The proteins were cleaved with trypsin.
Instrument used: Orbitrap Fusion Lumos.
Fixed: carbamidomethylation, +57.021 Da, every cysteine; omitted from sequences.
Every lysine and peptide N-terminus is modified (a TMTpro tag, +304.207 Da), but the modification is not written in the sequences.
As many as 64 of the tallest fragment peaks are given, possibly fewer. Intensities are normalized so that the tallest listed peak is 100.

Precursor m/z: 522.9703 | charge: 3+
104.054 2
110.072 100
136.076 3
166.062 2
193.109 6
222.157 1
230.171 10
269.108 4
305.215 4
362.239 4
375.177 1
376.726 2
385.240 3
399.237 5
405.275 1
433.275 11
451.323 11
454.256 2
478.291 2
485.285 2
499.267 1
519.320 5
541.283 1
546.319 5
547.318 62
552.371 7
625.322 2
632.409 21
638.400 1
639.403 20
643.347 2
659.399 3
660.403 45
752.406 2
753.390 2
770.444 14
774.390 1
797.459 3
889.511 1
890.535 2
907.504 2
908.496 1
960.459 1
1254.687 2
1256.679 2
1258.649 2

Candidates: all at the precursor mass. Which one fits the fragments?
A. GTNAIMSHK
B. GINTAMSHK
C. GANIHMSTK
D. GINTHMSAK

GANIHMSTK (C).

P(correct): 99%
Peak identities:
104.05 imm(M)
110.07 imm(H)
269.11 int(HM)
305.22 cleaved tag
362.24 b1
399.24 b5^2+
433.28 b2
451.32 y1
454.26 y5^2+
499.27 b7-H2O^2+
519.32 a3
547.32 b3
552.37 y2
632.41 a4
639.40 y3
660.40 b4
770.44 y4
797.46 b5
907.50 y5